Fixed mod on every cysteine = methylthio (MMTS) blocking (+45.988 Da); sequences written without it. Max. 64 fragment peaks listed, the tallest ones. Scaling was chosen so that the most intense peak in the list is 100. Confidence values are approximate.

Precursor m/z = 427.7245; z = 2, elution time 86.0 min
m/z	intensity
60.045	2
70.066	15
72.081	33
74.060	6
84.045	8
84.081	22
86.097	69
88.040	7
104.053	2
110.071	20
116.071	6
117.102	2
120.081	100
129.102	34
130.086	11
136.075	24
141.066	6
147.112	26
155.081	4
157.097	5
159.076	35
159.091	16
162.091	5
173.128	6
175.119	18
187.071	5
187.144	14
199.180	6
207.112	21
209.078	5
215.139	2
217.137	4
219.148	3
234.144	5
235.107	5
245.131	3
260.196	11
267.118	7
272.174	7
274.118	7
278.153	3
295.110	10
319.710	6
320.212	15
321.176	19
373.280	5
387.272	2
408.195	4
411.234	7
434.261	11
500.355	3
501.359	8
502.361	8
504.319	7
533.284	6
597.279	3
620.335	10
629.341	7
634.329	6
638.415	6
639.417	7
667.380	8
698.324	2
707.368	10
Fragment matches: 60.05: S immonium, 84.08: K-NH3 immonium, 86.10: L/I immonium, 120.08: F immonium, 129.10: y1-H2O, 130.09: y1-NH3, 147.11: y1, 159.09: W immonium, 207.11: a2, 234.14: y2, 235.11: b2, 321.18: y3, 434.26: y4, 620.34: y5, 707.37: y6
Top hit: FSWISSK, secure
Modified residues: none
Molecular formula: C41H59N9O11
Theoretical neutral mass: 853.4334 Da
Error: +1.2 ppm
Explained intensity: 48%
Cleavages seen: 6 of 6
Organism: Saccharomyces cerevisiae
Observed mass: 853.434 Da
Residues the ladder does not order: none

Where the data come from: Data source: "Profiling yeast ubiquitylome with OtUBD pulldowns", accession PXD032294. The origin of the sample is Saccharomyces cerevisiae. Conditions of this sample: material: whole cell lysate, affinity pulldown eluate; medium: YPD; time: mid-exponential phase. enzyme=trypsin. These spectra were measured on Q Exactive.